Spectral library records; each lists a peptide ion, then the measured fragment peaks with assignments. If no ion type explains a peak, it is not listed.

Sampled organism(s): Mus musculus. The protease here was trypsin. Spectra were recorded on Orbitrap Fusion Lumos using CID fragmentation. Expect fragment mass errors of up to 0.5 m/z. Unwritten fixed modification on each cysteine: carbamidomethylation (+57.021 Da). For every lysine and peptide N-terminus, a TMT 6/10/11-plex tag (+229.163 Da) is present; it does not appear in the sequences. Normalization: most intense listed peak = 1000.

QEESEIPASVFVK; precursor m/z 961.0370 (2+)
376.21,266 "y1"
475.37,124 "y2"
487.30,134 "b2"
616.30,150 "b3"
622.39,252 "y3"
703.31,128 "b4"
808.51,109 "y5"
832.38,739 "b5"
833.37,142 "b5 13C"
917.41,161 "a6"
945.48,867 "b6"
946.46,196 "b6 13C"
952.15,175 "p-H2O^2+"
976.60,1000 "y7"
977.57,260 "y7 13C"
1089.64,251 "y8"
1090.53,108 "y8 13C"
1113.53,89 "b8"
1218.64,123 "y9"
1281.64,128 "b10-H2O"
1299.64,130 "b10"
1305.66,209 "y10"
1434.77,131 "y11"
1446.68,113 "b11"
1545.73,190 "b12"
1563.80,146 "y12"
Reliability: secure

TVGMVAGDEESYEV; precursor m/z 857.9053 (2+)
618.27,345 "b4"
717.43,1000 "b5"
788.54,459 "b6"
960.49,404 "b8"
998.40,406 "y9"
1089.48,323 "b9"
1218.61,687 "b10"
1287.53,388 "b11-H2O"
1305.59,636 "b11"
1468.65,838 "b12"
Reliability: secure

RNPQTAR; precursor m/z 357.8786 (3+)
175.16,363 "y1"
193.76,512 "b1^2+"
246.27,196 "y2"
250.77,804 "b2^2+"
286.83,645 "y5^2+"
299.37,151 "b3^2+"
347.22,903 "y3"
352.13,224 "p-H2O^3+"
404.86,184 "b5-H2O^2+"
413.78,594 "b5^2+"
440.40,190 "b6-H2O^2+"
449.44,958 "b6^2+"
475.25,207 "y4"
483.25,1000 "b2-NH3"
484.25,157 "b2-NH3 13C"
572.29,723 "y5"
573.25,133 "y5 13C"
Reliability: secure